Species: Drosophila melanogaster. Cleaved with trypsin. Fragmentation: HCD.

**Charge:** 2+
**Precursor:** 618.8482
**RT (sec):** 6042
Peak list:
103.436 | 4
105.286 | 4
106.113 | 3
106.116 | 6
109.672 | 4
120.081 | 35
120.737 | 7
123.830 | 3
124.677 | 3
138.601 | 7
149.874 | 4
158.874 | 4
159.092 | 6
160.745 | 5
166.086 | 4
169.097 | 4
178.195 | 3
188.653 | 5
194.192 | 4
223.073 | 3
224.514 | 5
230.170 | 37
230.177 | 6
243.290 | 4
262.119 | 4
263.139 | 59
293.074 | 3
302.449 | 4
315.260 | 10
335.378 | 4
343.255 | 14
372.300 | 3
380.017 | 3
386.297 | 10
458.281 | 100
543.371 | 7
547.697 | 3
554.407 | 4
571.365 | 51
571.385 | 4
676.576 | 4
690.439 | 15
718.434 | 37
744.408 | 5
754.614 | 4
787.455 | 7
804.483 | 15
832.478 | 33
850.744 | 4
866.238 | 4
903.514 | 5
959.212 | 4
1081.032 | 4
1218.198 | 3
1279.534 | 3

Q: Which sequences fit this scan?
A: [TMT6plex]-LDLFNAAPF
Probability: 90%

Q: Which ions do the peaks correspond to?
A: 120.081: F immonium, 166.086: y1, 169.097: internal AP, 230.170: intact tag, 262.119: internal FN, 263.139: y2, 315.260: a1, 343.255: b1, 458.281: b2, 543.371: a3, 571.365: b3, 690.439: a4, 718.434: b4, 804.483: a5, 832.478: b5, 903.514: b6

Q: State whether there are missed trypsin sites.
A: Zero.

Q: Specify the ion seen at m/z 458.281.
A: mz=458.281; ion=b2; description=the first 2 residues (LD), charge 1+

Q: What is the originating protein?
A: Serine/threonine-protein phosphatase 4 regulatory subunit 2 (PPP4R2r, Q9W2U4), residues 96 to 104.